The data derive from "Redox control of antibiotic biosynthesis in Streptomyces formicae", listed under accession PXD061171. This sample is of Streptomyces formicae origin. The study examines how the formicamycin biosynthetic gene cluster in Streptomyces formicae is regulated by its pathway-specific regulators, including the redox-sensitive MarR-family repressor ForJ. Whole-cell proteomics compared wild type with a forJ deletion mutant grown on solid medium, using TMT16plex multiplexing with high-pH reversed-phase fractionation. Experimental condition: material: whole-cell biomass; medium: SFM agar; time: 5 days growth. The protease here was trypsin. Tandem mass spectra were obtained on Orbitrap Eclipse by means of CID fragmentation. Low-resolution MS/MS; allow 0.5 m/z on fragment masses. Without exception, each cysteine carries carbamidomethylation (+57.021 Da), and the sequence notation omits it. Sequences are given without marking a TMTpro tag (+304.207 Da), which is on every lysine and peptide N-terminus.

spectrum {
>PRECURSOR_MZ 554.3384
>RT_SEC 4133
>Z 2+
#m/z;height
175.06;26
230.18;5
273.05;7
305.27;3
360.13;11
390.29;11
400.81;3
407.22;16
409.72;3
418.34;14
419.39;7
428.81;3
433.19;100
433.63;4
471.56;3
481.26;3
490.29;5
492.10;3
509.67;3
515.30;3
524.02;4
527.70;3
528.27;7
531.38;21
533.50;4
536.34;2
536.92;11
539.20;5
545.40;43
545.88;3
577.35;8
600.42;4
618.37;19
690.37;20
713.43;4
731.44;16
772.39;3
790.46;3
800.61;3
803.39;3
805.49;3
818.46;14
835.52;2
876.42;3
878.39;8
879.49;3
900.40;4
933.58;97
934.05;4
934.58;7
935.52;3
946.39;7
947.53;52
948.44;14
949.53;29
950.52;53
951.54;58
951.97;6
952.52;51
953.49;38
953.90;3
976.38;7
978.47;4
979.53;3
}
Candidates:
- LLSISDR (high, 99%)
Mods: only the fixed ones
Calculated mass: 1106.6620 Da
Mass error: +0.2 ppm
Intensity explained: 36%
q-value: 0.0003
Species: Streptomyces formicae
Fragment assignments:
mz,ion
175.06,y1
490.29,y4
577.35,y5
690.37,y6
418.34,b1
531.38,b2
618.37,b3
731.44,b4
818.46,b5
933.58,b6
273.05,y2-NH3
360.13,y3-NH3
600.42,b3-H2O
713.43,b4-H2O
390.29,a1
545.40,parent-H2O²⁺